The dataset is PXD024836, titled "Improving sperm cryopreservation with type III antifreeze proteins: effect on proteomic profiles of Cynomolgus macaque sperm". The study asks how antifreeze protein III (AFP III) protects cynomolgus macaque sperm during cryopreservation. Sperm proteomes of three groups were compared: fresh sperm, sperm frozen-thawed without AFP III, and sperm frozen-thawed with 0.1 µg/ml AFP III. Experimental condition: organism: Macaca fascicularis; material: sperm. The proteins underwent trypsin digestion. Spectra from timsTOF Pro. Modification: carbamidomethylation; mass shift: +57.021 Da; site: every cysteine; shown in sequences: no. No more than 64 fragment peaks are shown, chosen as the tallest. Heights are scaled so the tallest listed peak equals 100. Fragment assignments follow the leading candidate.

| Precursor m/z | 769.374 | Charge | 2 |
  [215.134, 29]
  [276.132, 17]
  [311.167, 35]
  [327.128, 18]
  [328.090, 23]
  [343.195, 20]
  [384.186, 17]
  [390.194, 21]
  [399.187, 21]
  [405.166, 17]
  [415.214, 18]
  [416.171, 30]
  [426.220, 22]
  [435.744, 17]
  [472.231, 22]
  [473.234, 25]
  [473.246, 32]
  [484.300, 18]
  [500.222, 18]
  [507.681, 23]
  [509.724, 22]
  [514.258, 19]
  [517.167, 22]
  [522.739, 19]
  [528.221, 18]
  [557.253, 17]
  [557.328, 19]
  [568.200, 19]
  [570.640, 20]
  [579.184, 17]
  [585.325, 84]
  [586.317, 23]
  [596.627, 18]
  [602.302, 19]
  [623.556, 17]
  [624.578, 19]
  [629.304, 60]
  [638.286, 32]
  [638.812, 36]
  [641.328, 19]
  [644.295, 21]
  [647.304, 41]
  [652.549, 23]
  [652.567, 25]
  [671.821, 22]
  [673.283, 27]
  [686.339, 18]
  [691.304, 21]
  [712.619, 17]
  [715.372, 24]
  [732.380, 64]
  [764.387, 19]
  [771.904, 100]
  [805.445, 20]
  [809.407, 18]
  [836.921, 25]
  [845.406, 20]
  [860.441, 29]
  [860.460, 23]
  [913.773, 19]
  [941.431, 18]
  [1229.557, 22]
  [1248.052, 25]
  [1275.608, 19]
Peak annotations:
215.134  b2
343.195  b3
472.231  b4
585.325  b5
732.380  b6
860.460  b7
1275.608  b11
715.372  b6-17
557.328  a5
Call: TLQEIFQAENTIM
Posterior probability: 0.98
Mods: none
Calculated mass: 1536.7494 Da
Matched intensity: 19%
Bond coverage: 7 of 12
Precursor neutral mass: 1536.733 Da